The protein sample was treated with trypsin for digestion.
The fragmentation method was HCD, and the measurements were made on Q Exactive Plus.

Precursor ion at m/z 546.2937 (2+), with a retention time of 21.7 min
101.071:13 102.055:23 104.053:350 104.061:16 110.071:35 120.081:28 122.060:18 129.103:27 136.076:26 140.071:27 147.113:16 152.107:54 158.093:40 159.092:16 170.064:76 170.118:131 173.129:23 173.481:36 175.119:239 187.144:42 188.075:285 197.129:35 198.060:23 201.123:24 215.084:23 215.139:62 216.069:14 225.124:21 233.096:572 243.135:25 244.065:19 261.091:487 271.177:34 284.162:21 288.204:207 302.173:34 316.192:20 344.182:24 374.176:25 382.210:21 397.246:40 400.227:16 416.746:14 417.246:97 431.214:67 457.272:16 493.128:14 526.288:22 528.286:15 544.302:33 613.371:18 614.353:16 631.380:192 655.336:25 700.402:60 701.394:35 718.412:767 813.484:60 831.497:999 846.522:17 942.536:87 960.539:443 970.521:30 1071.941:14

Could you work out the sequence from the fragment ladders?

Neutral precursor mass: 1090.573 Da, from m/z 546.2937 at charge 2+.

y series from the C-terminal end, starting value H2O + H+ (19.018):
y1 175.119: +156.101 = R
y2 288.204: +113.085 = L/I
y3 417.246: +129.042 = E
y(n) 631.380: +214.134 = a mass that would fit L/I + T
y(n) 718.412: +87.032 = S
y(n) 831.497: +113.085 = L/I
y(n) 960.539: +129.042 = E
End of the y ladder to MH+: 131.04 = M

Start at 1.007 (a proton) and follow the b series from the N-terminus:
b2 261.091: +260.084 = a mass that would fit E + M
b3 374.176: +113.085 = L/I

Putting the steps together: MELS[214.134 Da]ELR. This is not a full sequence. L stands for leucine or isoleucine, which have the same mass.

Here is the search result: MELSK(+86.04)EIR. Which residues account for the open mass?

214.134 = K(+86.04) (calculated 214.132)
The whole peptide comes to 1090.569 Da, against 1090.573 measured.

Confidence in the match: 0.90
Peaks accounted for: 102.055 -> immonium E, 104.053 -> immonium M, 158.093 -> y1-NH3, 173.129 -> internal LS-CO, 175.119 -> y1, 201.123 -> internal LS, 215.139 -> internal EL-CO, 225.124 -> internal EL-H2O, 233.096 -> a2, 243.135 -> internal EL, 261.091 -> b2, 271.177 -> y2-NH3, 284.162 -> internal SK(+86.04)-H2O, 288.204 -> y2, 302.173 -> internal SK(+86.04), 316.192 -> y4^2, 344.182 -> internal K(+86.04)E, 374.176 -> b3, 417.246 -> y3, 431.214 -> internal SK(+86.04)E, 544.302 -> internal ELSK(+86.04), 613.371 -> y4-H2O, 614.353 -> y4-NH3, 631.380 -> y4, 700.402 -> y5-H2O, 718.412 -> y5, 813.484 -> y6-H2O, 831.497 -> y6, 942.536 -> y7-H2O, 960.539 -> y7